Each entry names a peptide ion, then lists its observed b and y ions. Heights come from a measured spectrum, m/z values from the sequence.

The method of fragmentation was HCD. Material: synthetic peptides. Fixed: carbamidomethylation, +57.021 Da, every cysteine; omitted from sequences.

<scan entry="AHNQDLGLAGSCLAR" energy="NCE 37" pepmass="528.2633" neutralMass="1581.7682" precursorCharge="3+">
<mzs>175.119 209.103 246.156 260.139 283.620 323.146 359.240 368.672 451.205 519.271 566.232 606.303 663.324 679.316 734.361 736.337 847.445 849.421 904.467</mzs>
<intensities>18 17 11 4 3 9 16 2 7 20 22 18 100 6 68 64 8 13 11</intensities>
<label>"y1" "b2" "y2" "y4(2+)" "b5(2+)" "b3" "y3" "b7(2+)" "b4" "y4" "b5" "y5" "y6" "b6" "y7" "b7" "y8" "b8" "y9"</label>
</scan>

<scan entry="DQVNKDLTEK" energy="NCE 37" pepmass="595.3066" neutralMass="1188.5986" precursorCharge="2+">
<mzs>147.113 244.093 276.155 343.161 350.667 367.208 377.203 407.209 424.230 457.733 473.764 490.287 537.793 585.299 605.314 700.326 733.409 813.410 847.452 914.458 946.520 1043.500</mzs>
<intensities>27 100 13 8 1 1 19 1 6 1 5 21 3 2 24 11 16 5 36 2 24 1</intensities>
<label>"y1" "b2" "y2" "b3" "b6(2+)" "y6(2+)" "y3" "b7(2+)" "y7(2+)" "b8(2+)" "y8(2+)" "y4" "y9(2+)" "b5" "y5" "b6" "y6" "b7" "y7" "b8" "y8" "b9"</label>
</scan>

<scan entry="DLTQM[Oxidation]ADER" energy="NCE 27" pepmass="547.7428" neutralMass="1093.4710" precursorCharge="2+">
<mzs>175.119 229.118 304.162 319.134 330.166 383.163 419.188 433.687 458.225 490.226 490.229 605.260 637.261 676.297 765.320 791.324 866.367</mzs>
<intensities>9 71 54 1 23 21 16 100 4 47 47 6 84 1 60 2 86</intensities>
<label>"y1" "b2" "y2" "y5(2+)" "b3" "y6(2+)" "y3" "y7(2+)" "b4" "y4" "y8(2+)" "b5" "y5" "b6" "y6" "b7" "y7"</label>
</scan>

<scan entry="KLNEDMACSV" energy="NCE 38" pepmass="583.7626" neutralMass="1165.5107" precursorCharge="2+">
<mzs>118.086 205.118 242.186 300.653 356.229 365.149 485.272 600.299 731.339 802.376 962.407</mzs>
<intensities>51 100 6 4 5 15 17 81 65 34 8</intensities>
<label>"y1" "y2" "b2" "b5(2+)" "b3" "y3" "b4" "b5" "b6" "b7" "b8"</label>
</scan>

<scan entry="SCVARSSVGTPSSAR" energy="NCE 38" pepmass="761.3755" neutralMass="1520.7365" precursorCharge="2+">
<mzs>175.119 248.070 347.138 517.273 574.277 675.342 847.409 861.442 904.431 948.474 1005.478</mzs>
<intensities>85 100 23 36 27 30 17 44 15 68 50</intensities>
<label>"y1" "b2" "b3" "y5" "b5" "y7" "b8" "y9" "b9" "y10" "b10"</label>
</scan>

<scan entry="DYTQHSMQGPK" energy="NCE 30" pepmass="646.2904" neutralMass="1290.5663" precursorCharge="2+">
<mzs>147.113 244.166 279.098 301.187 380.145 392.692 429.246 456.721 507.245 508.204 524.711 560.286 588.777 645.263 647.318 732.295 784.377 863.335 912.436 991.394 1013.483 1048.415</mzs>
<intensities>2 17 38 28 18 26 10 7 65 2 1 16 39 13 70 10 100 5 29 10 28 11</intensities>
<label>"y1" "y2" "b2" "y3" "b3" "y7(2+)" "y4" "y8(2+)" "y9(2+)" "b4" "b9(2+)" "y5" "y10(2+)" "b5" "y6" "b6" "y7" "b7" "y8" "b8" "y9" "b9"</label>
</scan>

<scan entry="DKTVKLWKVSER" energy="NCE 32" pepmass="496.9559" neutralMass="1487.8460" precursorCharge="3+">
<mzs>175.119 244.129 245.635 304.162 309.682 343.216 345.177 391.194 402.722 436.255 444.245 459.264 490.262 500.303 523.311 549.837 572.340 572.846 593.353 618.357 623.369 657.874 685.424 687.417 804.436 871.504 917.520 1045.615</mzs>
<intensities>18 22 1 3 10 1 8 39 10 2 4 13 82 5 39 3 3 28 1 40 100 1 4 1 27 3 18 7</intensities>
<label>"y1" "b2" "y4(2+)" "y2" "y5(2+)" "b6(2+)" "b3" "y3" "y6(2+)" "b7(2+)" "b4" "y7(2+)" "y4" "b8(2+)" "y8(2+)" "b9(2+)" "b5" "y9(2+)" "b10(2+)" "y5" "y10(2+)" "b11(2+)" "b6" "y11(2+)" "y6" "b7" "y7" "y8"</label>
</scan>

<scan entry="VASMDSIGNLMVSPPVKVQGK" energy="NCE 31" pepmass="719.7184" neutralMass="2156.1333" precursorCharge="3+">
<mzs>147.113 171.113 204.134 258.145 332.193 378.242 426.769 431.261 470.285 504.212 519.819 559.356 585.339 641.881 698.903 727.413 755.477 783.955 827.471 852.530 875.393 884.985 939.562 950.505 988.477 994.021 1029.540 1038.631 1169.671 1282.755 1453.820</mzs>
<intensities>10 57 11 35 11 5 29 14 8 4 3 17 4 2 5 22 21 6 11 100 4 14 73 5 8 10 6 35 28 5 10</intensities>
<label>"y1" "b2" "y2" "b3" "y3" "y7(2+)" "y8(2+)" "y4" "y9(2+)" "b5" "y10(2+)" "y5" "y11(2+)" "y12(2+)" "y13(2+)" "y14(2+)" "y7" "y15(2+)" "y16(2+)" "y8" "b9" "y17(2+)" "y9" "y18(2+)" "b10" "y19(2+)" "y20(2+)" "y10" "y11" "y12" "y14"</label>
</scan>

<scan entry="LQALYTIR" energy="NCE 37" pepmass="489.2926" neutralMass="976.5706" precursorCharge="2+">
<mzs>175.119 242.150 276.661 288.203 313.187 389.251 552.314 665.398 736.435 864.494</mzs>
<intensities>21 31 1 6 13 16 29 29 100 12</intensities>
<label>"y1" "b2" "y4(2+)" "y2" "b3" "y3" "y4" "y5" "y6" "y7"</label>
</scan>

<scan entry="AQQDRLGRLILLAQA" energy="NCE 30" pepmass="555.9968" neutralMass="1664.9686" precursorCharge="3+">
<mzs>200.103 218.114 289.151 463.252 519.794 576.336 632.878 689.420 724.938 733.944 788.968</mzs>
<intensities>14 5 2 1 1 9 50 98 100 8 24</intensities>
<label>"b2" "y2" "y3" "b8(2+)" "b9(2+)" "b10(2+)" "b11(2+)" "b12(2+)" "b13(2+)" "y13(2+)" "b14(2+)"</label>
</scan>

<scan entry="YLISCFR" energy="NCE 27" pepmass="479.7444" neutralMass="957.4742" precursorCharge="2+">
<mzs>175.119 277.155 322.187 341.671 390.239 398.213 477.271 482.218 569.250 682.334 795.418</mzs>
<intensities>2 30 1 3 1 1 1 5 45 100 12</intensities>
<label>"y1" "b2" "y2" "y5(2+)" "b3" "y6(2+)" "b4" "y3" "y4" "y5" "y6"</label>
</scan>

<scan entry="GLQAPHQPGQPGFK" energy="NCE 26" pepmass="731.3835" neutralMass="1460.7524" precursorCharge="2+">
<mzs>147.113 171.113 294.181 299.171 351.203 370.208 448.255 498.257 546.783 576.314 582.301 584.797 604.320 646.331 658.331 730.388 732.379 858.447 995.506 1014.512 1092.558 1163.596 1315.654</mzs>
<intensities>2 1 1 6 1 3 10 1 8 1 3 1 2 2 1 10 100 1 2 7 9 2 1</intensities>
<label>"y1" "b2" "y2" "b3" "y3" "b4" "y4" "y9(2+)" "y10(2+)" "y5" "y11(2+)" "b12(2+)" "b6" "y12(2+)" "b13(2+)" "y7" "b7" "y8" "y9" "b10" "y10" "y11" "b13"</label>
</scan>

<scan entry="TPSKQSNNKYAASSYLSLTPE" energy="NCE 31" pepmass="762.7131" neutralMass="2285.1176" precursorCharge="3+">
<mzs>148.060 199.108 245.113 286.140 346.161 414.235 493.257 542.293 574.788 610.307 629.325 645.826 689.341 732.857 743.368 772.386 814.389 857.411 870.931 914.447 970.989 985.506 1021.513 1148.569 1219.607 1290.644 1377.676</mzs>
<intensities>3 3 100 1 7 1 1 1 1 1 1 1 1 2 1 1 4 2 3 3 2 1 3 1 1 1 1</intensities>
<label>"y1" "b2" "y2" "b3" "y3" "b4" "b9(2+)" "b5" "b10(2+)" "b11(2+)" "b6" "b12(2+)" "b13(2+)" "b14(2+)" "b7" "y14(2+)" "b15(2+)" "b8" "b16(2+)" "b17(2+)" "b18(2+)" "b9" "b19(2+)" "b10" "b11" "b12" "b13"</label>
</scan>

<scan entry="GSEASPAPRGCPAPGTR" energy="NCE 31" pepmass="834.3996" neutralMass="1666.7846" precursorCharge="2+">
<mzs>175.119 345.140 430.241 534.772 598.331 618.817 662.333 697.852 815.383 1070.468 1238.558 1493.680</mzs>
<intensities>20 7 16 8 7 7 16 100 14 5 30 6</intensities>
<label>"y1" "b4" "y4" "y10(2+)" "y6" "y12(2+)" "y13(2+)" "y14(2+)" "y8" "b11" "b13" "b16"</label>
</scan>